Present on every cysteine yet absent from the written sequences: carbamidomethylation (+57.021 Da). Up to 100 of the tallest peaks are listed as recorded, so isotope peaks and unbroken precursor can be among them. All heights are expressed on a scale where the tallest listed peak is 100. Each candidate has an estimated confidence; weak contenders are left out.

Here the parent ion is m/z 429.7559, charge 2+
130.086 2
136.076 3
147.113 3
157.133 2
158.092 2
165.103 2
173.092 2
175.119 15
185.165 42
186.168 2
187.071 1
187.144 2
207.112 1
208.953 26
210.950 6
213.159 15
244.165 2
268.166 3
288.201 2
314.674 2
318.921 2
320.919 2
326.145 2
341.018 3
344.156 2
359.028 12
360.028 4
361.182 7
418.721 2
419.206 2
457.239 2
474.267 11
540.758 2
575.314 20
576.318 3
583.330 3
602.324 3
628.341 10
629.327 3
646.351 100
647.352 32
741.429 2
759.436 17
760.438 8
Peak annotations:
175.119: y1 +R
361.182: y3 +GE
474.267: y4 +L
575.314: y5 +T
646.351: y6 +A
759.436: y7 +L
213.159: b2 +VL
158.092: y1-NH3
344.156: y3-NH3
457.239: y4-NH3
628.341: y6-H2O
629.327: y6-NH3
314.674: y6-H2O++
741.429: y7-H2O
185.165: a2
173.092: int AT
187.071: int GE
186.168: a2 M+1
576.318: y5 M+1
647.352: y6 M+1
760.438: y7 M+1
Proposed peptide: VLATLGER
Confidence: secure, 99%
Modified residues: none
Calculated monoisotopic mass: 857.4971 Da
Precursor error: +0.2 ppm
Intensity explained: 77%
Backbone bonds with an ion: 6 of 7
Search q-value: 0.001
Termini: one end was not made by the enzyme
Residues the ladder does not order: G6-E7

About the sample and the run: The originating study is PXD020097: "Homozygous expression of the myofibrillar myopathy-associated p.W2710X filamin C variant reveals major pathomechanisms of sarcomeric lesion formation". The sample was prepared from Mus musculus. Sample details: material: soleus muscle fiber sarcoplasm, laser-microdissected; extract: tryptic digest. enzyme=trypsin. What were the spectra measured on? Q Exactive.